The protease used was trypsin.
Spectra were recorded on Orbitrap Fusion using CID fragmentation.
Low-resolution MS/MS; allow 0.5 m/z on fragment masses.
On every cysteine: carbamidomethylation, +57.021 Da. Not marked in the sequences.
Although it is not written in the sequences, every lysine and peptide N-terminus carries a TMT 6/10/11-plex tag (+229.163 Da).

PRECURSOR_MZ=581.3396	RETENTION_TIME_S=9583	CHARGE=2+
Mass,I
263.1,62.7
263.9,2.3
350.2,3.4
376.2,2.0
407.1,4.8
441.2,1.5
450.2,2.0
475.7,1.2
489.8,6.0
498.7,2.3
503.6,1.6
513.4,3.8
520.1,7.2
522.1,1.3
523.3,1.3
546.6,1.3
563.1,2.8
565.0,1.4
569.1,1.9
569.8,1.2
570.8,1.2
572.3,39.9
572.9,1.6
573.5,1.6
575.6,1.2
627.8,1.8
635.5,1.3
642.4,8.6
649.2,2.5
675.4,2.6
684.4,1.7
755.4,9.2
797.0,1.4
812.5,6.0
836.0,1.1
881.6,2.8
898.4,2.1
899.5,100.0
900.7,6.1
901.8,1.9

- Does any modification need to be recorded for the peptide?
  No modification to report.

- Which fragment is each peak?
  y2 at 263.1, y3 at 350.2, y4 at 407.1, b3 at 513.4, y5 at 520.1, prec-H2O^2 at 572.3, b4 at 642.4, y6 at 649.2, b5 at 755.4, b6 at 812.5, b7-H2O at 881.6, b7 at 899.5, b7 13C at 900.7

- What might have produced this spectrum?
  GLLELGSPF (99%)